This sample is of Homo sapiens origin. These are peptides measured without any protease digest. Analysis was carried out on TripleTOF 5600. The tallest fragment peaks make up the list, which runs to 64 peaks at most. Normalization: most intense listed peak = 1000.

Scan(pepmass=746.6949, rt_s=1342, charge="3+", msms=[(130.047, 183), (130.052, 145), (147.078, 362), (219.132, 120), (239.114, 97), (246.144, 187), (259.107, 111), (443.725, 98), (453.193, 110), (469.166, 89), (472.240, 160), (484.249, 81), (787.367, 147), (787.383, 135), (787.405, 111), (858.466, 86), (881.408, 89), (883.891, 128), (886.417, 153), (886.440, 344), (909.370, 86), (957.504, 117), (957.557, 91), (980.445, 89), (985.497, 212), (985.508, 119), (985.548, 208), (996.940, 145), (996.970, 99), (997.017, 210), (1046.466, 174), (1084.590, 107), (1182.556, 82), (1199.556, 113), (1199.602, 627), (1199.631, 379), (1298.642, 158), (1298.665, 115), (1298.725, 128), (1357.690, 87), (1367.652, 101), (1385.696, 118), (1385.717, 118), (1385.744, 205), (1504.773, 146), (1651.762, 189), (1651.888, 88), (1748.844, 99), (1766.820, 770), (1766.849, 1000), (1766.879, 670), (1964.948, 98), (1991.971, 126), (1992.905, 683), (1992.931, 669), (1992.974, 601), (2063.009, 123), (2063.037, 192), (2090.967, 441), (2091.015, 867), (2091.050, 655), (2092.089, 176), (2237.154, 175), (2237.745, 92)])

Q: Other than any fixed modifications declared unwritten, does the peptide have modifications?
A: No, none.

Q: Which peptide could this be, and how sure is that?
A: RTPEVTCVVVDVSHEDPEVQ, probability 99%

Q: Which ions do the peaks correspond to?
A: b16 = 1766.849, b18 = 1992.931, b11 = 1199.602, y1 = 147.078, b8 = 886.440, y2 = 246.144, y4 = 472.240, b14-H2O = 1504.773, y1-NH3 = 130.052, b7 = 787.383, b9 = 985.508, b13 = 1385.717, b12 = 1298.665, b10 = 1084.590, b16-H2O = 1748.844, b18++ = 996.970, b8++ = 443.725, a18 = 1964.948, int SHED = 469.166, b4 = 484.249

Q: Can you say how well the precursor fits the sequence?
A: Taking 746.6951 as the calculated m/z, the error equals -0.2 ppm.

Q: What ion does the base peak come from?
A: At m/z 1766.849: b16, corresponding to the first 16 residues (RTPEVTCVVVDVSHED), charge 1+.

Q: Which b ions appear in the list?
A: b4, b7, b8, b9, b10, b11, b12, b13, b16 and b18.

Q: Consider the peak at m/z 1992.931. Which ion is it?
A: You are looking at b18 at m/z 1992.931, which corresponds to the first 18 residues (RTPEVTCVVVDVSHEDPE), charge 1+.